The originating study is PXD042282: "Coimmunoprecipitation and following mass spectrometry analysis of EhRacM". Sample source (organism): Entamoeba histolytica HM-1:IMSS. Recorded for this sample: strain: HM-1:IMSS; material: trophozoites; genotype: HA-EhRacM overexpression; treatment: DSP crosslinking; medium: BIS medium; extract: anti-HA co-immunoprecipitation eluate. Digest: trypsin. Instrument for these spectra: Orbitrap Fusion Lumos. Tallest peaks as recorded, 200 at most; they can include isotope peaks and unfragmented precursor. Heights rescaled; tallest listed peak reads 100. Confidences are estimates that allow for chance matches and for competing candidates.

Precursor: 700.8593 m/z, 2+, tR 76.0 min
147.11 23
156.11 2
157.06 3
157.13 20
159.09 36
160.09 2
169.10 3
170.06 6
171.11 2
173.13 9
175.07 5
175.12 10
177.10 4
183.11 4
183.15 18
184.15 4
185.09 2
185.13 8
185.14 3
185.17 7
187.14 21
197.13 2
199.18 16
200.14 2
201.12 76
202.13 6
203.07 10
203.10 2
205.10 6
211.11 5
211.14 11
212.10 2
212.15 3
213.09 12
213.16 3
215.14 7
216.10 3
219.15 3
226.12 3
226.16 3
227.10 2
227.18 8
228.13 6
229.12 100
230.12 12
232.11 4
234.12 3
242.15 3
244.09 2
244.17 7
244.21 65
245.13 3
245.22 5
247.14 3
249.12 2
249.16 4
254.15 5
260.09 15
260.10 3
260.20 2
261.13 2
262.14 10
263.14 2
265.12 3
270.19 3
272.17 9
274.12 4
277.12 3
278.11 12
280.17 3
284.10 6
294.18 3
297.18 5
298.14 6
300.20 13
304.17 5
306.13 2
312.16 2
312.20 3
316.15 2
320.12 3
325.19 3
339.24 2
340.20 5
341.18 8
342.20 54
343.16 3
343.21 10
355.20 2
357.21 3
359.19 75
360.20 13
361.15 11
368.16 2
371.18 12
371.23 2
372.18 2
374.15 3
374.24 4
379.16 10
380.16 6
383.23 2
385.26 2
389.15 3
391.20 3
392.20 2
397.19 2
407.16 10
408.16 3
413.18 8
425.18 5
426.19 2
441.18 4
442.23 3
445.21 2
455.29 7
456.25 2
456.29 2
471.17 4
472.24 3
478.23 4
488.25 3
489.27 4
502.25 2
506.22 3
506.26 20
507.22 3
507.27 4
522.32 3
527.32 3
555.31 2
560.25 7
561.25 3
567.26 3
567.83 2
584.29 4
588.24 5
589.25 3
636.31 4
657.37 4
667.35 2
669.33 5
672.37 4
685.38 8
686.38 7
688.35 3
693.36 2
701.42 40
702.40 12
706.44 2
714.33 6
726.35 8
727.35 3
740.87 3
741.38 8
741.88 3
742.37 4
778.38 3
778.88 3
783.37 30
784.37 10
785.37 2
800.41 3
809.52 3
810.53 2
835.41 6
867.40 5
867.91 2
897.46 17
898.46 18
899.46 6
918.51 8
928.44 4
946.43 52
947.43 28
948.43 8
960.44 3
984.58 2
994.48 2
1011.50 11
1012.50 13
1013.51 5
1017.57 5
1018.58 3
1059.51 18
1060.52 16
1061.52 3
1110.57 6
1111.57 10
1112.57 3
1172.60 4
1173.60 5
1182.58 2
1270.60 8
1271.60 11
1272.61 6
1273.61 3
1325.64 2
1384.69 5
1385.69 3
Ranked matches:
- DLLIYGGYFPDK	0.99
Modifications: none
Calculated monoisotopic mass: 1399.7024 Da
Mass error: +1.2 ppm
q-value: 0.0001
From protein: Uncharacterized protein (EHI_166360, C4M7E3)
Position in protein: 81-92
Stretches of unproven order: D1-L2
Interpreted peaks: 147.11 -> y1+ | 262.14 -> y2+ | 359.19 -> y3+ | 506.26 -> y4+ | 669.33 -> y5+ | 726.35 -> y6+ | 783.37 -> y7+ | 946.43 -> y8+ | 1059.51 -> y9+ | 1172.60 -> y10+ | 229.12 -> b2+ | 342.20 -> b3+ | 455.29 -> b4+ | 341.18 -> y3-H2O+ | 488.25 -> y4-H2O+ | 211.11 -> b2-H2O+ | 201.12 -> a2+ | 185.09 -> int PD-CO | 199.18 -> int LL-CO | 213.09 -> int PD | 227.18 -> int LL | 245.13 -> int FP | 278.11 -> int YGG | 368.16 -> int GYF | 391.20 -> int IYGG | 425.18 -> int GGYF | 441.18 -> int YGGY | 202.13 -> a2+ isotope | 230.12 -> b2+ isotope | 263.14 -> y2+ isotope | 343.21 -> b3+ isotope | 360.20 -> y3+ isotope | 426.19 -> int GGYF isotope | 456.29 -> b4+ isotope | 507.27 -> y4+ isotope | 727.35 -> y6+ isotope | 784.37 -> y7+ isotope | 785.37 -> y7+ 2nd isotope | 947.43 -> y8+ isotope | 948.43 -> y8+ 2nd isotope | 1060.52 -> y9+ isotope | 1061.52 -> y9+ 2nd isotope | 1173.60 -> y10+ isotope